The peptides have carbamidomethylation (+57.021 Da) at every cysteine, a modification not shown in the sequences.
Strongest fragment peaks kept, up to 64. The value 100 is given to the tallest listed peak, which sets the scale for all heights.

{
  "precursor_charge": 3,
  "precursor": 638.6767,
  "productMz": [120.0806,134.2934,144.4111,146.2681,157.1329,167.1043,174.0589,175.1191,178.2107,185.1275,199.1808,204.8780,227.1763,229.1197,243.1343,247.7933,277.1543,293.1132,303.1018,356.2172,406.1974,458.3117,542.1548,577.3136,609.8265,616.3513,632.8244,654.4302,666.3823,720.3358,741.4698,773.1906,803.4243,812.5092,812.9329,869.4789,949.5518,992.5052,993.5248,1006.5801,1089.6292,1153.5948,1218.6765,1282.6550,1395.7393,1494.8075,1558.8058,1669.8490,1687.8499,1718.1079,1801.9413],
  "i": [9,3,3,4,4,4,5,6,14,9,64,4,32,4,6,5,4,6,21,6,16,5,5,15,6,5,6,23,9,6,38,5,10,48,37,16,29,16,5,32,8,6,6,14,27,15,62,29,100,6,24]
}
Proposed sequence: ILEYLEM(+15.99)GHASPVLGLR
ID confidence: 0.99
Theoretical neutral mass: 1913.0081 Da
Mass error: +0.1 ppm
Share of listed intensity explained: 70%
Protein match: dipeptidase E (LOC113493255, A0A7E5VF42)
Location: 218-234
Stretches of unproven order: P12-V13, L14-L16
Fragment ions:
y1: 175.1191
y4: 458.3117
y6: 654.4302
y7: 741.4698
y8: 812.5092
y9: 949.5518
y10: 1006.5801
y11: 1153.5948
y11++: 577.3136
y12: 1282.6550
y13: 1395.7393
y14: 1558.8058
y15: 1687.8499
b2: 227.1763
b3: 356.2172
y12-H2O++: 632.8244
y14-CH4SO: 1494.8075
y15-H2O: 1669.8490
a2: 199.1808
LE internal: 243.1343
YL internal: 277.1543
EY internal: 293.1132
LEY internal: 406.1974

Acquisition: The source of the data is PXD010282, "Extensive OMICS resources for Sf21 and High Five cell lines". Species listed for the study: Spodoptera frugiperda and Trichoplusia ni. Experimental condition: strain: High Five; material: cells; extract: tryptic peptides, high pH reversed-phase prefractionated; method: MaxQuant Andromeda peak list, HCD FTMS. Digested with trypsin. Where isotope peaks gave a fragment's charge, it was converted to its singly charged m/z.